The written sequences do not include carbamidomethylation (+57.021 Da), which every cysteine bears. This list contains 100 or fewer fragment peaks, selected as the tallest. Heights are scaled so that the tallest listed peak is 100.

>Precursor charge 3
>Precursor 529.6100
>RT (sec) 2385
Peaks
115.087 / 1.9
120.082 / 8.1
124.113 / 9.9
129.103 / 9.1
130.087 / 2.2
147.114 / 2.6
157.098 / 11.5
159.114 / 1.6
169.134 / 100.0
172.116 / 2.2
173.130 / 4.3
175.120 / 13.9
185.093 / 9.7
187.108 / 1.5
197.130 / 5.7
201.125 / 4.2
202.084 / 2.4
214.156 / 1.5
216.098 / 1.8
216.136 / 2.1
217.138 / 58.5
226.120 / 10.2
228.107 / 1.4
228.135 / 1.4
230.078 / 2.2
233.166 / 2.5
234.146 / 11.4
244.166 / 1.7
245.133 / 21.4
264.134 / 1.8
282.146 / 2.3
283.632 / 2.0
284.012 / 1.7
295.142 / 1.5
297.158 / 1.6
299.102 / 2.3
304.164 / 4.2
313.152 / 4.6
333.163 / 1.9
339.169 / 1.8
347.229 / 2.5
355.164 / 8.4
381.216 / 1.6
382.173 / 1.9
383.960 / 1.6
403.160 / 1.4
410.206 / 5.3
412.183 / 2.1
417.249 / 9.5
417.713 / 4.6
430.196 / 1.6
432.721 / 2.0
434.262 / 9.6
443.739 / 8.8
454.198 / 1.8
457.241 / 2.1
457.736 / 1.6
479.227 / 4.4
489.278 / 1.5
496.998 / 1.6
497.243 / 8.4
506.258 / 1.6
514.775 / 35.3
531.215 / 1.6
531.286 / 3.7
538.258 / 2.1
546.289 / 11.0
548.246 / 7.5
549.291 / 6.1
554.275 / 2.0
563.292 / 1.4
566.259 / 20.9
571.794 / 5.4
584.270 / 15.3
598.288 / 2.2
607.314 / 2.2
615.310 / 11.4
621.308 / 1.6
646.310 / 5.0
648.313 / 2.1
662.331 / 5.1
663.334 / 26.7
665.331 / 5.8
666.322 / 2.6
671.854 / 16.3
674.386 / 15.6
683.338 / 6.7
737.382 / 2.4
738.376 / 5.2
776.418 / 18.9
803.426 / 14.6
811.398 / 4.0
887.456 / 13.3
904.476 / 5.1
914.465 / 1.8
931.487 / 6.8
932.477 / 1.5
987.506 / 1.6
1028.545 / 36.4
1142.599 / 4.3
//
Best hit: LMISNPQEKEIER, probability 90%
PTMs: none | Chemical formula: C67H115N19O23S | Calculated monoisotopic mass: 1585.8134 Da | Bonds covered: 12 of 12 | Protein's organism: Homo sapiens | Stretches of unproven order: none
Assignments: y1 +R = 175.120, y2 +E = 304.164, y3 +I = 417.249, y4 +E = 546.289, y5 +K = 674.386, y6 +E = 803.426, y7 +Q = 931.487, y8 +P = 1028.545, y8++ = 514.775, y9 +N = 1142.599, y9++ = 571.794, y10++ +S = 615.310, y11++ +I = 671.854, y12++ +M = 737.382, b2 +LM = 245.133, y7-NH3 = 914.465, y7-H2O++ = 457.241, y7-NH3++ = 457.736, y8-NH3++ = 506.258, y9-NH3++ = 563.292, y11-NH3++ = 663.334, a2 = 217.138, IS-CO internal = 173.130, IS internal = 201.125, SN internal = 202.084, PQ internal = 226.120, PQE internal = 355.164
Likely also present: SPPSQSVQLNDSLSK, charge 3, m/z 529.61; its peaks: y1 = 147.114, b2 = 185.093, y2 = 234.146, b3 = 282.146, y3 = 347.229, y4 = 434.262, y5 = 549.291, b6 = 584.270, b7 = 683.338, y7 = 776.418, b8 = 811.398, y8 = 904.476

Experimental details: Biological source: Homo sapiens. Digestion enzyme: trypsin. How were the ions fragmented? By HCD.